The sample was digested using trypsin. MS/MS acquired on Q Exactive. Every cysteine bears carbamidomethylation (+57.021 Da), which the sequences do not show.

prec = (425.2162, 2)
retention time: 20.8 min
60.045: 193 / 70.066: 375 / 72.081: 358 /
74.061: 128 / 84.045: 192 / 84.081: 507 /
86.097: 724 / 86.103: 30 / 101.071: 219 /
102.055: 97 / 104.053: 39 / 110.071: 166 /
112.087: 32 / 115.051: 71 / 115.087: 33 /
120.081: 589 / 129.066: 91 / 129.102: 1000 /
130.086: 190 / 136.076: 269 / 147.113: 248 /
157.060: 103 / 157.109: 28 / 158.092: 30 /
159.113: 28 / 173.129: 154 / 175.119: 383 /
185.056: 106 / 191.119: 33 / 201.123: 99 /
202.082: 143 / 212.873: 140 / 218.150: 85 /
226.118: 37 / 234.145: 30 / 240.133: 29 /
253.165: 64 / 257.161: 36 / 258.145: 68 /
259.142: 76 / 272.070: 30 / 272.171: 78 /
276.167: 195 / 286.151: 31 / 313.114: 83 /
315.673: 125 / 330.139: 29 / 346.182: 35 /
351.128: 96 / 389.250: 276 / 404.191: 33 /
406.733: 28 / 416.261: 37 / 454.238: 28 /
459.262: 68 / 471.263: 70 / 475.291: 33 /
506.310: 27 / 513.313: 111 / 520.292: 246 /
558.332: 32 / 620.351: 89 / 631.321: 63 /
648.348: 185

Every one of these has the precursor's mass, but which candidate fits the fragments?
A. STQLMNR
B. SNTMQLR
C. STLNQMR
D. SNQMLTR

Choice D (SNQMLTR). Matched b and y ions stand at 1 for A, 4 for B, 1 for C and 7 for D.

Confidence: confident
Fragment ions:
60.045  a1
74.061  immonium T
84.045  immonium Q-NH3
86.097  immonium L/I
101.071  immonium Q
104.053  immonium M
112.087  immonium R-NH3
157.109  y1-H2O
158.092  y1-NH3
175.119  y1
185.056  b2-NH3
202.082  b2
259.142  y2-NH3
276.167  y2
313.114  b3-NH3
315.673  y5-H2O++
330.139  b3
346.182  int MLT
389.250  y3
520.292  y4
631.321  y5-NH3
648.348  y5